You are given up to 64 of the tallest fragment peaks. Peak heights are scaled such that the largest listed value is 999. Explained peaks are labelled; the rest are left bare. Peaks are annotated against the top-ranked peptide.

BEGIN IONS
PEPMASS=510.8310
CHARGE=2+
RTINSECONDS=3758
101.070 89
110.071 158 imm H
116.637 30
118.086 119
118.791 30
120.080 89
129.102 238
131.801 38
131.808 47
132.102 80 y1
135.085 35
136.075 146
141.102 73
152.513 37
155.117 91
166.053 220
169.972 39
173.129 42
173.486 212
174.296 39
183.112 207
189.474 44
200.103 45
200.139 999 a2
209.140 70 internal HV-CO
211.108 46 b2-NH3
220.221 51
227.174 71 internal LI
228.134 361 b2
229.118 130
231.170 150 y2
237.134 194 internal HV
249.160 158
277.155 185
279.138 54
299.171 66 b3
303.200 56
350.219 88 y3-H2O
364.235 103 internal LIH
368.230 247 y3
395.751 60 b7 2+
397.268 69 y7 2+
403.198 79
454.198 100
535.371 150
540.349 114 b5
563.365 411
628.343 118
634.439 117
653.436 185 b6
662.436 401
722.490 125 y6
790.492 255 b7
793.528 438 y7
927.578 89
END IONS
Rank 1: NIAKLIHVI
Confidence: secure
Chemical formula: C48H85N13O11; Calculated mass: 1019.6492 Da; Error: -1.7 ppm; Explained intensity: 49%; Protein: Condensin-2 complex subunit G2 (NCAPG2, Q86XI2); Protein positions: 566-574

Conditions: Species sampled: Homo sapiens. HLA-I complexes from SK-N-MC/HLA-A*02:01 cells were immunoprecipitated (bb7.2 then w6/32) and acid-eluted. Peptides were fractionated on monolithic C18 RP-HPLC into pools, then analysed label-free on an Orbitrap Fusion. Sample details: run type: fraction series; strain: SK-N-MC expressing HLA-A*02:01; material: cells; health: Ewing sarcoma; treatment: untreated; extract: HLA class I peptides (bb7.2 immunoprecipitation); fraction: 8. No protease was added before measurement. MS instrument: Orbitrap Fusion.